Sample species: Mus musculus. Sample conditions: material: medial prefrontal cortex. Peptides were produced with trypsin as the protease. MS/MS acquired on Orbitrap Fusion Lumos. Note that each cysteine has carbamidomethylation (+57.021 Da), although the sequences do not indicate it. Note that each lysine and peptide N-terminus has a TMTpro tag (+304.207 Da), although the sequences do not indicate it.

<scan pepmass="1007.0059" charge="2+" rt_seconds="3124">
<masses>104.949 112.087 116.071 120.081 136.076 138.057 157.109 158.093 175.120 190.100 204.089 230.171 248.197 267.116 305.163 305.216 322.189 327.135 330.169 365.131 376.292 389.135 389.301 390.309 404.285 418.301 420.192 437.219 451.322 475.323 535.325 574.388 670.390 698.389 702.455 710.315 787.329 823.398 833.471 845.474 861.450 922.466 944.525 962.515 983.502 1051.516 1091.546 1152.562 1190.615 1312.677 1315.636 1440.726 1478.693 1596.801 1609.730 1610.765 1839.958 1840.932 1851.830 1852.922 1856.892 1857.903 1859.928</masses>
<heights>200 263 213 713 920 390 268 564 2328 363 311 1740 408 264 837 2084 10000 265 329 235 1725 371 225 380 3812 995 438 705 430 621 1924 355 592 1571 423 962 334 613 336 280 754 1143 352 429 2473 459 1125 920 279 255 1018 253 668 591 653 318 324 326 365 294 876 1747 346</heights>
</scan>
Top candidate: VMYYTEVIGSEDFR 99%
Chemical formula: C85[13C]7H138N18[15N]2O28S | Calculated mass: 2011.9886 Da | Protein: SEC14-like protein 1 (Sec14l1, A8Y5H7) | Protein positions: 668-681 | Order not fixed by the main ion series: G9-E11
Peak annotations: 112.087 -> R-NH3 immonium | 120.081 -> F immonium | 136.076 -> Y immonium | 157.109 -> y(1)-H2O | 158.093 -> y(1)-NH3 | 175.120 -> y(1) | 305.163 -> y(2)-NH3 | 305.216 -> whole tag | 322.189 -> y(2) | 327.135 -> int YY | 330.169 -> int TEV | 376.292 -> a(1) | 389.135 -> int GSED | 404.285 -> b(1) | 420.192 -> y(3)-NH3 | 437.219 -> y(3) | 535.325 -> b(2) | 670.390 -> a(3) | 698.389 -> b(3) | 710.315 -> y(6) | 823.398 -> y(7) | 861.450 -> b(4) | 922.466 -> y(8) | 962.515 -> b(5) | 1051.516 -> y(9) | 1091.546 -> b(6) | 1152.562 -> y(10) | 1190.615 -> b(7) | 1315.636 -> y(11) | 1478.693 -> y(12) | 1609.730 -> y(13)